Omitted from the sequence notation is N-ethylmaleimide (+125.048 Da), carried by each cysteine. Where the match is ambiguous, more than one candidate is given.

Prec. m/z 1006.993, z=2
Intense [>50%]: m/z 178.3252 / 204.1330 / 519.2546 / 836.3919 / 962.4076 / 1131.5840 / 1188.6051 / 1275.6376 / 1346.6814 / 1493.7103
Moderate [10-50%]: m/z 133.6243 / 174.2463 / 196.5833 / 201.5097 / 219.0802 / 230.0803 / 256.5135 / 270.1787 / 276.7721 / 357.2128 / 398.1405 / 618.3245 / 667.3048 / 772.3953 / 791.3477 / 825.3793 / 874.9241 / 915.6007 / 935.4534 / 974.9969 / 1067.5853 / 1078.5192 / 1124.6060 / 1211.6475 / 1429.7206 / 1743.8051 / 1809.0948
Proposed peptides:
* GLVSYM[+15.9949]ASGPVVAM[+15.9949]VWEGK (confident, 99%)
Mods: oxidation on M6 and oxidation on M14 | Cleavages seen: 12 of 18 | Observed mass: 2011.971 Da | Residues the ladder does not order: G1-V3, P10-V11, A13-M14, W16-E17, G18-K19
Labelled peaks: 1188.6051 (y11) | 1275.6376 (y12) | 836.3919 (y7) | 1346.6814 (y13) | 519.2546 (y4) | 1131.5840 (y10) | 1493.7103 (y14) | 204.1330 (y2) | 1124.6060 (y11-CH4SO) | 1067.5853 (y10-CH4SO) | 772.3953 (y7-CH4SO) | 667.3048 (b6) | 974.9969 (precursor-CH4SO++) | 270.1787 (b3) | 618.3245 (y5) | 1078.5192 (b11) | 1743.8051 (y16) | 825.3793 (b8) | 357.2128 (b4) | 219.0802 (int. M[+15.9949]A)

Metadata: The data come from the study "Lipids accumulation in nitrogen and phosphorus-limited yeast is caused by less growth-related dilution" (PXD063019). The study covers Yarrowia lipolytica and Rhodotorula toruloides. Sample details: strain: IFO0880; material: cells; method: label-free data-dependent acquisition, Orbitrap Fusion Lumos. Digestion protease: trypsin. Fragmentation method: HCD.